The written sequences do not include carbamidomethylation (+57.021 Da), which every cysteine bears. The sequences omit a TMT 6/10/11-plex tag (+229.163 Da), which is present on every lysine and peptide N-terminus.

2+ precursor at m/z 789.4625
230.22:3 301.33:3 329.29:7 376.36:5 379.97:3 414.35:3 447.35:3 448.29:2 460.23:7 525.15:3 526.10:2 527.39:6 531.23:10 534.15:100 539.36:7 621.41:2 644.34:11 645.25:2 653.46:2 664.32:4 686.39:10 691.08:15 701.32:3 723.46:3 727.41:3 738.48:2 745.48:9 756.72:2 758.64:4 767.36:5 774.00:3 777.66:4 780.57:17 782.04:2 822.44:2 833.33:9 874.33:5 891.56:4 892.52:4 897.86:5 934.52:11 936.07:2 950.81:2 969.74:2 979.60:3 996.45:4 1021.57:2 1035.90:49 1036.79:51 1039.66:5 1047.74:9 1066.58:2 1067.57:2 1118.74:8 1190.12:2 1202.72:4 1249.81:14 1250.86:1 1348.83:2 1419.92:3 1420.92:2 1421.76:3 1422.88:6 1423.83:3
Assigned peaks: 376.36 [y1 +K] | 539.36 [y2 +Y] | 686.39 [y3 +F] | 833.33 [y4 +F] | 934.52 [y5 +T] | 1047.74 [y6 +L] | 1118.74 [y7 +A] | 1249.81 [y8 +M] | 329.29 [b1 +V] | 460.23 [b2 +M] | 531.23 [b3 +A] | 644.34 [b4 +L] | 745.48 [b5 +T] | 892.52 [b6 +F] | 1039.66 [b7 +F] | 1202.72 [b8 +Y] | 727.41 [b5-H2O] | 1021.57 [b7-H2O] | 301.33 [a1] | 780.57 [prec-H2O^2] | 645.25 [b4 13C] | 1250.86 [y8 13C]
Putative peptide: VMALTFFYK, firm, 99%
Mods: only the fixed ones
Mass error: +0.7 ppm
Protein match: Xanthine dehydrogenase (PAPYR_3035, A0ABQ8USU5)
Position in protein: 516-524

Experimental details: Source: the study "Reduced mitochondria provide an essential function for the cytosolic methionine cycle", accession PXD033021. Sampled organism(s): Paratrimastix pyriformis. Experimental condition: material: cells; tmt channels: differential centrifugation subcellular fractions (LOPIT). Protease for the digest: trypsin. Fragmentation by CID; spectra measured on Orbitrap Fusion. Low-resolution MS/MS; allow 0.5 m/z on fragment masses.